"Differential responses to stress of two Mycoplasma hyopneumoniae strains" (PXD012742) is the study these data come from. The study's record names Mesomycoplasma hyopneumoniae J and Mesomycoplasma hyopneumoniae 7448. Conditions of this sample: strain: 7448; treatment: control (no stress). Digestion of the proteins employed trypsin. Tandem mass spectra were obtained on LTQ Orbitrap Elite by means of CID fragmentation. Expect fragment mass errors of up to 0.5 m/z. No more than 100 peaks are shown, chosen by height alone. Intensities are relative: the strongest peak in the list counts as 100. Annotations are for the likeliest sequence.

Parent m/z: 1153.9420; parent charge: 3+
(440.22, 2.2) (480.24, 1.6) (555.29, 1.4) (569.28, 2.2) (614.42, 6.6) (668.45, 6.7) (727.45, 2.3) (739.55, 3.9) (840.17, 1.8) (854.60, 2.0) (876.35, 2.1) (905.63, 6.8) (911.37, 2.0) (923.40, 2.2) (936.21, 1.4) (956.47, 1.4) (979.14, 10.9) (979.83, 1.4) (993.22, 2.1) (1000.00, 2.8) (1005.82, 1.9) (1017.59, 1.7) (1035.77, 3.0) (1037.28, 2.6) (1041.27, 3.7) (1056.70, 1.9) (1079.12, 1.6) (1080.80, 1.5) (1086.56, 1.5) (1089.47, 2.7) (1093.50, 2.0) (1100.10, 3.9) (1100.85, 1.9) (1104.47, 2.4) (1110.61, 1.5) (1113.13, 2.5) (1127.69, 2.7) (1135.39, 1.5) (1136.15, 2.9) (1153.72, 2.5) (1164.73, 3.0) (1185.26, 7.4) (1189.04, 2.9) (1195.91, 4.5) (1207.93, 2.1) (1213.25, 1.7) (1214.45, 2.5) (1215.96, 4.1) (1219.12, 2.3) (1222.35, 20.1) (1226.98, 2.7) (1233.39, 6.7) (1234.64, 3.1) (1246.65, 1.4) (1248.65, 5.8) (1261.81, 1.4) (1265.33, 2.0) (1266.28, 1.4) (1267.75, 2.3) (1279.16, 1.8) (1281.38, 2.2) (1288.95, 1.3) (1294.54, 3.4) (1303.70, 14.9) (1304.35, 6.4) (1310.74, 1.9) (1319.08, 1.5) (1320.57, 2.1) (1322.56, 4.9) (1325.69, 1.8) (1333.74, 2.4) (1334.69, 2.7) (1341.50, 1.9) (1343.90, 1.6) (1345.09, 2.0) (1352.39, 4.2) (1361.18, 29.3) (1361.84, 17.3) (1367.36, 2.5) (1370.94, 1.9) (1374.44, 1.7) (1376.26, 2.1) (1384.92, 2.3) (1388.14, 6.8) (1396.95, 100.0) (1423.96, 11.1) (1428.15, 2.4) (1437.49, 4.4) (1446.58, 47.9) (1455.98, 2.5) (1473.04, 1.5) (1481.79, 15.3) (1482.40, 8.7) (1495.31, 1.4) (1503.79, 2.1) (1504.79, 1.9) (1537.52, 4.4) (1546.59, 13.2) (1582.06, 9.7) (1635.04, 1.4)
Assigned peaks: 1396.95 [y23^2+] | 1446.58 [y24^2+] | 1361.18 [y22^2+] | 1222.35 [y20^2+] | 1481.79 [y25^2+] | 1303.70 [y21^2+] | 1546.59 [y26^2+] | 1423.96 [b25^2+] | 979.14 [y16^2+] | 1582.06 [y13 or y27^2+] | 905.63 [y15^2+] | 668.45 [b7] | 614.42 [y5] | 1100.10 [y18^2+] | 739.55 [b8] | 1164.73 [y19^2+] | 1035.77 [y17^2+] | 1367.36 [b24^2+] | 727.45 [y6] | 569.28 [b6] | 1503.79 [b14] | 854.60 [b9] | 1504.79 [b14 isotope]
Putative peptide: LALAEAVADYDEEIFNNLLEEKEILPEQLK, probability 99%
Calculated mass: 3458.7708 Da
Precursor mass error: +9.6 ppm
Intensity explained: 60%
Bonds covered: 14 of 29
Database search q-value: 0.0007
Species: Mesomycoplasma hyopneumoniae
Neutral mass: 3458.804 Da